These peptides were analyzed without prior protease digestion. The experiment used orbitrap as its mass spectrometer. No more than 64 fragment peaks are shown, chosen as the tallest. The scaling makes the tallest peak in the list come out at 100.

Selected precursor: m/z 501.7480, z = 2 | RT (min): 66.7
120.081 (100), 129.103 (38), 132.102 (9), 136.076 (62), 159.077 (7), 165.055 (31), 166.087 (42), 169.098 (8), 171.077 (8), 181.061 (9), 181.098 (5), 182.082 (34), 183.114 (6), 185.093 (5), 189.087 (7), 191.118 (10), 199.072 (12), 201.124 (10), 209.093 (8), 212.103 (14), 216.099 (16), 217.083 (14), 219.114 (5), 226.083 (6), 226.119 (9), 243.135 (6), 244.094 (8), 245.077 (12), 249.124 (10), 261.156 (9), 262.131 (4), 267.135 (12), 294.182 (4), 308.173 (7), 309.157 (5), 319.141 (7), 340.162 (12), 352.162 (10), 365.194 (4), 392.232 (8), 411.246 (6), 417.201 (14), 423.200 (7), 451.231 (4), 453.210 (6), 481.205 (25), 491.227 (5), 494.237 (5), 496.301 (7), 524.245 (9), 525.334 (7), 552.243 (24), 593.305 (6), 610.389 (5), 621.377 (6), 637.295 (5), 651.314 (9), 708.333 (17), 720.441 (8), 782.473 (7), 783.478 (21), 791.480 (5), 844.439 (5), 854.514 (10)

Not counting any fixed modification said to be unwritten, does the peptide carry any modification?
The answer is no.

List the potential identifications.
DEVHAVGLY
Estimated probability: 0.99

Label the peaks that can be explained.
{"y1+": 182.082, "b2+": 245.077, "b4+": 481.205, "b5+": 552.243, "b6+": 651.314, "b7+": 708.333, "a2+": 217.083, "a4+": 453.210, "a5+": 524.245, "VHA internal": 308.173, "HAVG internal": 365.194, "Y immonium": 136.076}

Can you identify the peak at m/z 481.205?
The ion at m/z 481.205 is b4+, corresponding to the first 4 residues (DEVH), charge 1+.